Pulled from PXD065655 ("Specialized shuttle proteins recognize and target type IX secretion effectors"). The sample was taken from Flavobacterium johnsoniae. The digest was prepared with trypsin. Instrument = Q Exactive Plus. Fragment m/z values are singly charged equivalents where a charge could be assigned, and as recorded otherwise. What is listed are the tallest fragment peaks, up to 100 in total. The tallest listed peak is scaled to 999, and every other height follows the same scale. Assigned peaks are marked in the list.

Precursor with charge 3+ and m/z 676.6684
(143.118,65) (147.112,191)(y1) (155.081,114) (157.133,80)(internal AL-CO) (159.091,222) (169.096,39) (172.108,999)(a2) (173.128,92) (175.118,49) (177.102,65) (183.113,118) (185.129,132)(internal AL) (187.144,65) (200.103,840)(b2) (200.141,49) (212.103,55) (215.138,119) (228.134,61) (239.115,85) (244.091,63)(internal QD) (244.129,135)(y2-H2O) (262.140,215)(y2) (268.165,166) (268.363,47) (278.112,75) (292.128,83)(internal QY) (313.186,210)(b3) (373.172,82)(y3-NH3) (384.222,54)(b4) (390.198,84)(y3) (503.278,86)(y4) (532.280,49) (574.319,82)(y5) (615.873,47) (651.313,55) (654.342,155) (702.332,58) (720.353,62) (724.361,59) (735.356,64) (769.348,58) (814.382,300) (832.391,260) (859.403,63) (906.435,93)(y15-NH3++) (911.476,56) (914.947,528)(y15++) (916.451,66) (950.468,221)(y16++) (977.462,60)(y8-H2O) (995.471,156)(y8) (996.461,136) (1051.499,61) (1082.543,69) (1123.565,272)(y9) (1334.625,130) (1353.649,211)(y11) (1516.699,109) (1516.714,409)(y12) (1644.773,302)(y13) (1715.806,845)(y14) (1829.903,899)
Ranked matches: {"[Carbamidomethyl]-AALAQYTEKYEEALQDK": 0.85}
Modifications: carbamidomethylation on the N-terminus; Molecular formula: C89H138N22O32; Theoretical neutral mass: 2026.9848 Da; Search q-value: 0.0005; Protein: Subtilase family protein (SAMN05444388_101751, A0A1M5H8U8); Location: 161-177; Protein's organism: Flavobacterium johnsoniae; Measured neutral mass: 2026.983 Da